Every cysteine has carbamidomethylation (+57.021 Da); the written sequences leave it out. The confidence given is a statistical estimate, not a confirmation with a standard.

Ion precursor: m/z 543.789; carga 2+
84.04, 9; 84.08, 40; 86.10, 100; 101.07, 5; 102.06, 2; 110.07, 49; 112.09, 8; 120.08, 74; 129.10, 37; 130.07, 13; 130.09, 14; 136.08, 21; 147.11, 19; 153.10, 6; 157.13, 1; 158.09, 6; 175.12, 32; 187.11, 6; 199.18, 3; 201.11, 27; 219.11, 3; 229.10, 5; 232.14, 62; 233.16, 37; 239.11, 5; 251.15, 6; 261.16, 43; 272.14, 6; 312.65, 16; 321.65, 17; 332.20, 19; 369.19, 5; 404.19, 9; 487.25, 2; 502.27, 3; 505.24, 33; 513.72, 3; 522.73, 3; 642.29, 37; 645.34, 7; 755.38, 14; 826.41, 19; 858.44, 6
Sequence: LFALHTGDGR
Conf.: very high, 99%
Formula: C48H75N15O14
Calculated mass: 1085.5618 Da
Backbone bonds with an ion: 8 of 9
Observed mass: 1085.563 Da
Residues whose order the peaks leave open: G7-D8
Peaks accounted for: 175.12: y1+; 232.14: y2+; 404.19: y4+; 505.24: y5+; 642.29: y6+; 321.65: y6++; 755.38: y7+; 826.41: y8+; 487.25: y9++; 261.16: b2+; 332.20: b3+; 158.09: y1-NH3+; 312.65: y6-H2O++; 369.19: y7-H2O++; 233.16: a2+; 219.11: FA internal; 239.11: HT internal; 251.15: LH internal; 86.10: imm. L/I; 110.07: imm. H; 112.09: imm. R-NH3; 120.08: imm. F

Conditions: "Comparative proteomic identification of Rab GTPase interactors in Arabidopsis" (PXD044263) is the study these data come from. Sample from Arabidopsis thaliana. Experimental condition: strain: Col-0; material: roots; treatment: naphthyl acetic acid; dose: 5 µM; time: 3 days after treatment (17 days growth); medium: 0.3x Murashige and Skoog, 1% sucrose, liquid; extract: anti-GFP co-immunoprecipitation of crosslinked microsomes. Proteolysis was carried out with trypsin. MS instrument: Q Exactive.